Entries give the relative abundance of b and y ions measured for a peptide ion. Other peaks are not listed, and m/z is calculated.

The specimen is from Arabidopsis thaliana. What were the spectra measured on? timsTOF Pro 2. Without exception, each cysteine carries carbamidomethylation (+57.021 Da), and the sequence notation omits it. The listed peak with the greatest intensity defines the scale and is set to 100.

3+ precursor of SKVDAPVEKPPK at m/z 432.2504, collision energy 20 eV
<peaks>
	299.663(15) (b(6)++)
	341.218(58) (y(3))
	397.742(53) (y(7)++)
	433.261(80) (y(8)++)
	469.313(59) (y(4))
	490.774(22) (y(9)++)
	501.267(47) (b(5))
	540.308(100) (y(10)++)
	598.320(38) (b(6))
	598.356(59) (y(5))
	697.388(27) (b(7))
	697.424(78) (y(6))
	794.477(46) (y(7))
	826.430(21) (b(8))
	980.541(20) (y(9))
</peaks>

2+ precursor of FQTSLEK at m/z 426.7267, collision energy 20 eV
<peaks>
	377.182(81) (b(3))
	389.239(97) (y(3))
	476.271(79) (y(4))
	577.319(92) (y(5))
	705.378(100) (y(6))
</peaks>

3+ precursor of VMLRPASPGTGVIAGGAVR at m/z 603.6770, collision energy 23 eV
<peaks>
	371.732(82) (y(8)++)
	459.267(98) (y(5))
	500.301(42) (b(4))
	527.804(100) (y(12)++)
	530.305(55) (y(6))
	534.287(76) (b(11)++)
	583.821(83) (b(12)++)
	640.363(85) (b(13)++)
	643.389(27) (y(7))
	742.457(26) (y(8))
	755.423(45) (b(7))
	799.478(53) (y(9))
	909.497(50) (b(9))
	1054.600(46) (y(12))
	1067.567(7) (b(11))
	1166.635(51) (b(12))
</peaks>

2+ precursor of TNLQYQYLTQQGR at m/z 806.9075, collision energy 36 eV
<peaks>
	232.140(54) (y(2))
	329.182(25) (b(3))
	360.199(75) (y(3))
	457.241(100) (b(4))
	488.258(79) (y(4))
	589.305(95) (y(5))
	620.304(68) (b(5))
	702.389(74) (y(6))
	748.362(41) (b(6))
	865.453(59) (y(7))
	993.511(57) (y(8))
	1024.510(10) (b(8))
	1156.575(58) (y(9))
	1284.633(61) (y(10))
</peaks>